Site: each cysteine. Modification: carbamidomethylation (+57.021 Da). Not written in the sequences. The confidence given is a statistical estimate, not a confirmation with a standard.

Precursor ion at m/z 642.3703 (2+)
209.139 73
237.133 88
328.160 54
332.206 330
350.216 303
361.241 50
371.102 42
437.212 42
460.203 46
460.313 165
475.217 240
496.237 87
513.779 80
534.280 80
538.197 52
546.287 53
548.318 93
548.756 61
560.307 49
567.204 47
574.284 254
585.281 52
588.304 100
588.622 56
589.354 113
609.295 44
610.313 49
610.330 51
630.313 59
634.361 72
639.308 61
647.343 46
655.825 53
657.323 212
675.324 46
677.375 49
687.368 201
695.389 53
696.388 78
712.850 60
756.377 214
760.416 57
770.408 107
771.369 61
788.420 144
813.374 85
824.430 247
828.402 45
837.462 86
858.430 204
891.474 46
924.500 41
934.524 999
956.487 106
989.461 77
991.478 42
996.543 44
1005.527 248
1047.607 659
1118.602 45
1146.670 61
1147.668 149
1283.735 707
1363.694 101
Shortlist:
  HVLPTFEVTLK (prob. 99%)
Formula: C61H98N14O16
Precursor mass error: -1.9 ppm
Intensity explained: 55%
Backbone bonds with an ion: 8 of 10
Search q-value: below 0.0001
Neutral mass: 1282.726 Da
Residues whose order the peaks leave open: T9-K11
Annotated peaks: 361.241 y_3 +TLK, 460.313 y_4 +V, 589.354 y_5 +E, 837.462 y_7 +TF, 934.524 y_8 +P, 1047.607 y_9 +L, 1146.670 y_10 +V, 237.133 b_2 +HV, 350.216 b_3 +L, 548.318 b_5 +PT, 695.389 b_6 +F, 824.430 b_7 +E, 332.206 b_3-H2O, 677.375 b_6-H2O, 560.307 b_10-H2O++, 209.139 a_2, 1283.735 p, 475.217 int PTFE, 574.284 int PTFEV

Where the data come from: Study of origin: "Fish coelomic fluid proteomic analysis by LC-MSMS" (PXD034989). enzyme=trypsin. The mass spectrometer was timsTOF Pro.